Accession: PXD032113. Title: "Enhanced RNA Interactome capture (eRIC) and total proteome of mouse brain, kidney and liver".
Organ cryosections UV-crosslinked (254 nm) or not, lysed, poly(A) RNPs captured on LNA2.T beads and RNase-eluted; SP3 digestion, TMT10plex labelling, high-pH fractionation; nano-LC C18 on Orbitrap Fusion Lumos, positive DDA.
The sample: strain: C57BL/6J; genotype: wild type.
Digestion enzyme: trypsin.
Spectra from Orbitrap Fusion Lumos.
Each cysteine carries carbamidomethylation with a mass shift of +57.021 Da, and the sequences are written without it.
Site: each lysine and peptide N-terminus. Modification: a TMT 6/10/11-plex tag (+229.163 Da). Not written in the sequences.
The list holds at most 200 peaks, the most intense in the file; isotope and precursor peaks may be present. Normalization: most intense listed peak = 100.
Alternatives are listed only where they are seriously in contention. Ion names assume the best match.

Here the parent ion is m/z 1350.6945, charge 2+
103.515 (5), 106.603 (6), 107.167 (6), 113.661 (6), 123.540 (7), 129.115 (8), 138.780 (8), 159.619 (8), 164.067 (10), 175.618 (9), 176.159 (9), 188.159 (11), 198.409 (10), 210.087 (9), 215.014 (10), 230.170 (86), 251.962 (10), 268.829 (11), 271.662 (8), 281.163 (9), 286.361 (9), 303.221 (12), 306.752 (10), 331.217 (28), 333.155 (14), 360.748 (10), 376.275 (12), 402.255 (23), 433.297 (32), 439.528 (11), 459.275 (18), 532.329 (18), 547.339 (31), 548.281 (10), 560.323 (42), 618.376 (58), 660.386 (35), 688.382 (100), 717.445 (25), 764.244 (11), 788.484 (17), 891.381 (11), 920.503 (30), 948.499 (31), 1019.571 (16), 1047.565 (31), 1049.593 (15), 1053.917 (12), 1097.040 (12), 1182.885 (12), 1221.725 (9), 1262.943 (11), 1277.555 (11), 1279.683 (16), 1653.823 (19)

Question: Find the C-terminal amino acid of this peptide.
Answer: Lysine, written K.

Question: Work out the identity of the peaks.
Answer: b5 at 688.382, tag ion at 230.170, y4 at 618.376, b4 at 560.323, a5 at 660.386, y2 at 433.297, y3 at 547.339, b7 at 948.499, b8 at 1047.565, a7 at 920.503, b1 at 331.217, y5 at 717.445, b2 at 402.255, y14 at 1653.823, b3 at 459.275, a4 at 532.329, y6 at 788.484, a8 at 1019.571, y10 at 1279.683, y8 at 1049.593, int(NFA) at 333.155, y1 at 376.275, a1 at 303.221

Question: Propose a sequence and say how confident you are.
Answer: TAGTQPYVGTDTTENFAVANGK
Probability: 0.99
Lower-ranked matches: none

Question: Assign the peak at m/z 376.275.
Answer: m/z 376.275 is due to y1, that is, the last residue (K), charge 1+.

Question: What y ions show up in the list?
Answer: y1, y2, y3, y4, y5, y6, y8, y10 and y14.

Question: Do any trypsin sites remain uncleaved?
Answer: The peptide contains none.